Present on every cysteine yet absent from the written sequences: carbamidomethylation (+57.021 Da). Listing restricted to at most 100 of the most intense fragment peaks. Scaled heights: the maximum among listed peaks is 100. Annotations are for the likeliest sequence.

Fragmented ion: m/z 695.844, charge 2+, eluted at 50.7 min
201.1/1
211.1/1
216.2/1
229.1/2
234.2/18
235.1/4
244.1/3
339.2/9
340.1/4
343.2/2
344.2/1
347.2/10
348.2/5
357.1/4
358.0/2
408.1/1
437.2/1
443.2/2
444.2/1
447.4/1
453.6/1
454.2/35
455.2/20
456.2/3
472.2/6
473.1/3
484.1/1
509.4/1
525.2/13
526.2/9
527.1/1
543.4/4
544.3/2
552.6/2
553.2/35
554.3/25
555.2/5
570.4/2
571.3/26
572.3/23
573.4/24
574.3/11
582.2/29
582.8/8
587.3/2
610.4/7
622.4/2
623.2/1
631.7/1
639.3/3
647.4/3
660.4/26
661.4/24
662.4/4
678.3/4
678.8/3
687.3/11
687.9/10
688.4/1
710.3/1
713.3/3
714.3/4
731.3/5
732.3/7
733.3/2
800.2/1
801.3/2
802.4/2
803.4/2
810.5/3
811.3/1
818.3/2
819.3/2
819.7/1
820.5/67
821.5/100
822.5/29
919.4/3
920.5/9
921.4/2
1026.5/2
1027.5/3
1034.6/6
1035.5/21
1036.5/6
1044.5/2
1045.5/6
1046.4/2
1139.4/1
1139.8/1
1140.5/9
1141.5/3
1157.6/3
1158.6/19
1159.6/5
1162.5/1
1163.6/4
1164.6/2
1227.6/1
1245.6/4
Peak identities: y2 234.2; y3 347.2; y5 573.4; y6 660.4; y7 820.5; y8 919.4; y9 1034.6; b3 357.1; b4 472.2; b5 571.3; b6 731.3; b10 1157.6; y7-NH3 803.4; b3-H2O 339.2; b4-H2O 454.2; b5-H2O 553.2; b6-H2O 713.3; b6-NH3 714.3; b7-NH3 801.3; b9-H2O 1026.5; b9-NH3 1027.5; b10-NH3 1140.5; a5 543.4; y5 isotope 574.3; b10-NH3 isotope 1141.5
Matches: {"EVQDVCSP[Oxidation]IISK": "medium, 75%"}
Precursor neutral mass: 1389.673 Da

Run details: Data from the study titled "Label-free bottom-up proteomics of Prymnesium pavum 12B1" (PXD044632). Sample source (organism): Prymnesium parvum. Sample conditions: strain: 12B1; material: lyophilized cell pellet; extract: tryptic peptides (urea/SDS lysate). Cleaved with trypsin. Acquired on Orbitrap Fusion with CID. MS2 resolution: low (0.5 m/z tolerance).